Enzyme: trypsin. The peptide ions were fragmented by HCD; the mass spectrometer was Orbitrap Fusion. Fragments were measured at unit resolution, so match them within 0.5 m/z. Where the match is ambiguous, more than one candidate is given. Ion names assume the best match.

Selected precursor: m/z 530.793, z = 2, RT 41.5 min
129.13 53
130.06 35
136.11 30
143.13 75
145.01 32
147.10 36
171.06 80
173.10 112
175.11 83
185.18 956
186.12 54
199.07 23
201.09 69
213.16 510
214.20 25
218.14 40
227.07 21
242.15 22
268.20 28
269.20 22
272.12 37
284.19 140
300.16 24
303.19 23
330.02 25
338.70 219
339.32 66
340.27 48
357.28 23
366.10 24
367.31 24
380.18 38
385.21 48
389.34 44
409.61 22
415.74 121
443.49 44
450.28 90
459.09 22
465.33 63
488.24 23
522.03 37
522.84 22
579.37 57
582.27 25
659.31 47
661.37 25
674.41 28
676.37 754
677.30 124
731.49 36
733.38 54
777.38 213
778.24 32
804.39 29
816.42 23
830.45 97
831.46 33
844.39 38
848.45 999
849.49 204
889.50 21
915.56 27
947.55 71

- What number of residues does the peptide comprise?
  Residue count: 9.

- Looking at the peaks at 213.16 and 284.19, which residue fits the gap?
  The spacing of 71.03 matches alanine (A), whose residue mass is 71.04.

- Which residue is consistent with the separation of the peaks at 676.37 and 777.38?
  They sit 101.01 apart, and that matches threonine (T) (residue mass 101.05).

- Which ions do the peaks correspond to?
  y1 +R at 175.11 | y2 +Q at 303.19 | y3 +F at 450.28 | y4 +E at 579.37 | y5 +P at 676.37 | y5²⁺ at 338.70 | y6 +T at 777.38 | y7 +A at 848.45 | y8 +V at 947.55 | b2 +IV at 213.16 | b3 +A at 284.19 | b4 +T at 385.21 | y5-NH3 at 659.31 | y7-H2O at 830.45 | y7-H2O²⁺ at 415.74 | b4-H2O at 367.31 | a2 at 185.18 | a4 at 357.28 | y5 iso1 at 677.30 | y6 iso1 at 778.24 | y7 iso1 at 849.49

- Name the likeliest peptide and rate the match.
  #1 IVATPEFQR (prob. 99%)

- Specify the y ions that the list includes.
  y1, y2, y3, y4, y5, y6, y7 and y8.